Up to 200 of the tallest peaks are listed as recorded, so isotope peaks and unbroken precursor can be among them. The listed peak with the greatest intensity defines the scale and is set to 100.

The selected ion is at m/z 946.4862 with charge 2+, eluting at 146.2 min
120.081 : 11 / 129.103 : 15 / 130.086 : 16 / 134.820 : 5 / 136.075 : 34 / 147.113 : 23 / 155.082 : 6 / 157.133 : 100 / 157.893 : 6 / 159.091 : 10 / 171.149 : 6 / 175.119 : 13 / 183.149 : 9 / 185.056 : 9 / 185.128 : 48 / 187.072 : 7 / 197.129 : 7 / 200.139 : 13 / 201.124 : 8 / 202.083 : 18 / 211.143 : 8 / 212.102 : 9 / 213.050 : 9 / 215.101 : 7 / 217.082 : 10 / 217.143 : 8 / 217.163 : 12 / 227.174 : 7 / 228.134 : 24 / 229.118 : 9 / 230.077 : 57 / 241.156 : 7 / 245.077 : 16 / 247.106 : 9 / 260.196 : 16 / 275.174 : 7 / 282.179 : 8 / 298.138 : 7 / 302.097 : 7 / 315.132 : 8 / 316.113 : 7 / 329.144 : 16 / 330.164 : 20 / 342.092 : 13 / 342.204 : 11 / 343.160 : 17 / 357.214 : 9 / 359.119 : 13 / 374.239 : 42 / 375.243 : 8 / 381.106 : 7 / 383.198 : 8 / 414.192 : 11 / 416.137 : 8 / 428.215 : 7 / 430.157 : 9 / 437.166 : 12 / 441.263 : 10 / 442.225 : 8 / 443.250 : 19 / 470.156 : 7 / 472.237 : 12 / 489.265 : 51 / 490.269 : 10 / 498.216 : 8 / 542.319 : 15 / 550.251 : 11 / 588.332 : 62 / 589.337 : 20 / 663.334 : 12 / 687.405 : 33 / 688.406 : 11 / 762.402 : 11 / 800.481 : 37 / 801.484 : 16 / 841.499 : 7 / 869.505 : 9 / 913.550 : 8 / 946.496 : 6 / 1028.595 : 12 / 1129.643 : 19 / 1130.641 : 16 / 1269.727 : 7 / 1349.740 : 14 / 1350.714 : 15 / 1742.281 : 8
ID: ALNDEGYTDILVVDNLK (high)
Modified residues: none
Elemental formula: C83H134N20O30
Monoisotopic mass: 1890.9575 Da
Precursor error: +0.2 ppm
Cleavages seen: 12 of 16
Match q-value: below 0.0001
Protein: ADP-L-glycero-D-manno-heptose-6-epimerase (hldD, B4F132)
Species: Proteus mirabilis
Fragment annotation:
129.103,y(1)-H2O
130.086,y(1)-NH3
136.075,imm. Y
147.113,y(1)
157.133,a(2)
185.128,b(2)
187.072,int EG
200.139,int LN-CO
201.124,int DI-CO
202.083,int ND-CO
215.101,int VD
217.082,int TD
227.174,int IL
228.134,int LN
229.118,int DI
230.077,int ND
245.077,int DE
260.196,y(2)
302.097,int DEG
329.144,int VDN
330.164,int TDI
342.204,int DIL
343.160,int LND
357.214,y(3)-NH3
359.119,int NDE
374.239,y(3)
375.243,y(3) isotope
414.192,b(4)
416.137,int NDEG
428.215,int VVDN
437.166,int GYTD
442.225,int VDNL
443.250,int TDIL
472.237,y(4)-NH3
489.265,y(4)
490.269,y(4) isotope
588.332,y(5)
589.337,y(5) isotope
687.405,y(6)
688.406,y(6) isotope
800.481,y(7)
801.484,y(7) isotope
1028.595,y(9)
1129.643,y(10)
1130.641,y(10) isotope
1349.740,y(12)

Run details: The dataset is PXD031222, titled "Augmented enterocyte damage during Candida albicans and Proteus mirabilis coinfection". Species in the dataset: Candida albicans and Proteus mirabilis HI4320. Conditions of this sample: strain: HI4320; medium: KBM cell culture medium; treatment: none (unconditioned medium); time: 5 h. enzyme=trypsin. Run on Q Exactive HF.